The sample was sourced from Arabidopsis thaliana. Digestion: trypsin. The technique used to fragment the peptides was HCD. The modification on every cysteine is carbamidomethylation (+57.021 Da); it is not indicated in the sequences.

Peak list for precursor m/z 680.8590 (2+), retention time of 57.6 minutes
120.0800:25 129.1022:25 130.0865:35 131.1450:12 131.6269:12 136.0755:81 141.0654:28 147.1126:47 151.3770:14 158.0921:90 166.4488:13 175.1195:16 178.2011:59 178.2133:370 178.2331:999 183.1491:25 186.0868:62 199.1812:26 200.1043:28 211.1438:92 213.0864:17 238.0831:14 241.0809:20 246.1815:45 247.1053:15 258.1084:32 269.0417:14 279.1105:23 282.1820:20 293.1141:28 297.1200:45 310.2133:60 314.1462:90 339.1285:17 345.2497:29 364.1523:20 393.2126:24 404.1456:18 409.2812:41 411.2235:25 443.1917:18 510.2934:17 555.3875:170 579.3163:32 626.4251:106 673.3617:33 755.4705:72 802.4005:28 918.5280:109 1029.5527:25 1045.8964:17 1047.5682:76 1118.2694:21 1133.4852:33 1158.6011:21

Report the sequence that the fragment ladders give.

Precursor m/z 680.8590 at 2+ works out to 1359.703 Da neutral mass.

The y series goes from the C-terminus, and its starting value is water plus a proton (19.018):
y1 147.1126: +128.0948 = K
y2 246.1815: +99.0689 = V
y3 345.2497: +99.0682 = V
y5 555.3875: +210.1378 = a mass that would fit L/I + P
y6 626.4251: +71.0376 = A
y7 755.4705: +129.0454 = E
y8 918.5280: +163.0575 = Y
y9 1047.5682: +129.0402 = E
From the last y ion to the intact peptide (MH+): 313.14 = a gap of unknown composition

b series, reading in from the N-terminus, initial value a proton (1.007):
b2 186.0868: +185.0795 = a mass that would fit A + N, or G + Q
b3 314.1462: +128.0594 = Q
b4 443.1917: +129.0455 = E

Putting the steps together: <gap 185.0795>QEYEA<gap 210.1378>VVK. This is not a full sequence.

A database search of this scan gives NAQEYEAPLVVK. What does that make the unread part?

185.0795 = NA (calculated 185.080)
210.1378 = PL (calculated 210.137)
Its calculated mass is 1359.703 Da, and the precursor gives 1359.703.

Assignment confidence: 99%
Marked peaks: 147.1126: y1 +K | 246.1815: y2 +V | 345.2497: y3 +V | 555.3875: y5 +PL | 626.4251: y6 +A | 755.4705: y7 +E | 918.5280: y8 +Y | 1047.5682: y9 +E | 186.0868: b2 +NA | 314.1462: b3 +Q | 443.1917: b4 +E | 129.1022: y1-H2O | 130.0865: y1-NH3 | 1029.5527: y9-H2O | 1158.6011: y10-NH3 | 579.3163: y10-H2O++ | 297.1200: b3-NH3 | 158.0921: a2 | 282.1820: internal APL | 310.2133: internal PLV | 364.1523: internal YEA | 409.2812: internal PLVV | 411.2235: internal EAPL | 136.0755: immonium Y